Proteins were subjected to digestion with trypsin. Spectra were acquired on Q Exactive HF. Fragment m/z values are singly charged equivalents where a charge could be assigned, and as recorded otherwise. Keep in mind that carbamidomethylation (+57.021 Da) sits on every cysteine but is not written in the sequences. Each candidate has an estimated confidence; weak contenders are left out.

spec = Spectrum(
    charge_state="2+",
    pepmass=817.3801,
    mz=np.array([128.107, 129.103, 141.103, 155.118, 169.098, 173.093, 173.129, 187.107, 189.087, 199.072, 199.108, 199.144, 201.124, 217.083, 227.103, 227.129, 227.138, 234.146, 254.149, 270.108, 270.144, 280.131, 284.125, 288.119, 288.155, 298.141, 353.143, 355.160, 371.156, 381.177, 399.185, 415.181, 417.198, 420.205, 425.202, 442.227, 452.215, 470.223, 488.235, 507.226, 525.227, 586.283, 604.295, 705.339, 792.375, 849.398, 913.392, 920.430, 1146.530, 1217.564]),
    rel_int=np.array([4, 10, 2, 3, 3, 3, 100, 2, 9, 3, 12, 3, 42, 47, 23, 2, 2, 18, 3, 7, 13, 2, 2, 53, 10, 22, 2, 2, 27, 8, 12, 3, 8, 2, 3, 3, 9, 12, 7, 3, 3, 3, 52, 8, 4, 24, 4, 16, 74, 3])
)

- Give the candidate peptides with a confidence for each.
  TVSEAPEAGSTPSADSK, probability 0.99

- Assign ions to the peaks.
  234.146 = y2 +SK, 420.205 = y4 +AD, 604.295 = y6 +PS, 705.339 = y7 +T, 792.375 = y8 +S, 849.398 = y9 +G, 425.202 = y9^2, 920.430 = y10 +A, 1146.530 = y12 +PE, 1217.564 = y13 +A, 201.124 = b2 +TV, 288.155 = b3 +S, 417.198 = b4 +E, 488.235 = b5 +A, 129.103 = y1-H2O, 586.283 = y6-H2O, 270.144 = b3-H2O, 399.185 = b4-H2O, 470.223 = b5-H2O, 173.129 = a2, 141.103 = AP-CO internal, 169.098 = AP internal, 187.107 = VS internal, 189.087 = ST internal, 199.072 = SE-H2O internal, 199.108 = TP internal, 217.083 = SE internal, 227.103 = PE internal, 270.108 = SEA-H2O internal, 280.131 = EAP-H2O internal, 288.119 = SEA internal, 298.141 = EAP internal, 355.160 = PEAG internal, 371.156 = PSAD internal

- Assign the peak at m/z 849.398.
  m/z 849.398 = y9; the last 9 residues (GSTPSADSK), charge 1+.

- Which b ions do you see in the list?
  b2, b3, b4 and b5.